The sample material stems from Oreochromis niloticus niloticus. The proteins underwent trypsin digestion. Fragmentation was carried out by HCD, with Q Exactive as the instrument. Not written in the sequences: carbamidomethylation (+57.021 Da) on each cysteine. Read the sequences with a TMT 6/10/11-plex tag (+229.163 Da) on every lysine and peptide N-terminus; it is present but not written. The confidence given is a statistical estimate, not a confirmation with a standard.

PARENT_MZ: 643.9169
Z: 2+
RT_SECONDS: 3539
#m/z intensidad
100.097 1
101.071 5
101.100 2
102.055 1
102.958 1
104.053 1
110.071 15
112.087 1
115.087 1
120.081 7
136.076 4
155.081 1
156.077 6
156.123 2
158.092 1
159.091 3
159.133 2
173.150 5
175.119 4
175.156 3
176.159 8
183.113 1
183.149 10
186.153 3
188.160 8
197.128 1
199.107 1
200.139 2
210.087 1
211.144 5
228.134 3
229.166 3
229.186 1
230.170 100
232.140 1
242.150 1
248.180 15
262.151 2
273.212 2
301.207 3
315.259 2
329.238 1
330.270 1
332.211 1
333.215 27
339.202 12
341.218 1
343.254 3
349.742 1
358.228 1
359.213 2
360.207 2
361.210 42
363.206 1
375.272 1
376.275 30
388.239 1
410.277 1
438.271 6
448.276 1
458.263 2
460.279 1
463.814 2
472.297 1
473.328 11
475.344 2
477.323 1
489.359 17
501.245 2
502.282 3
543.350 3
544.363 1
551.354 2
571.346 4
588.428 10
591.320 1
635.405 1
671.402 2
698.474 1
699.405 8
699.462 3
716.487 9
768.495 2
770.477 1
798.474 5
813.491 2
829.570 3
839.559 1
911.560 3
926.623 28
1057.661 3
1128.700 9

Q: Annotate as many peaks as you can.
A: 376.275 = y1; 489.359 = y2; 588.428 = y3; 716.487 = y4; 829.570 = y5; 926.623 = y6; 463.814 = y6^2; 361.210 = b1; 458.263 = b2; 571.346 = b3; 699.405 = b4; 798.474 = b5; 911.560 = b6; 698.474 = y4-H2O; 699.462 = y4-NH3; 333.215 = a1; 543.350 = a3; 770.477 = a5; 635.405 = precursor-NH3^2; 339.202 = int PIQ; 341.218 = int IQV; 438.271 = int PIQV; 551.354 = int PIQVI; 101.071 = Q immonium; 104.053 = M immonium; 230.170 = cleaved tag

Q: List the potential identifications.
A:
#1 MPIQVIK (99%)

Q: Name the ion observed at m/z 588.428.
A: The ion observed at m/z 588.428 is y3. It represents the last 3 residues (VIK), charge 1+.

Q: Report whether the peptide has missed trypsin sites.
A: It has none.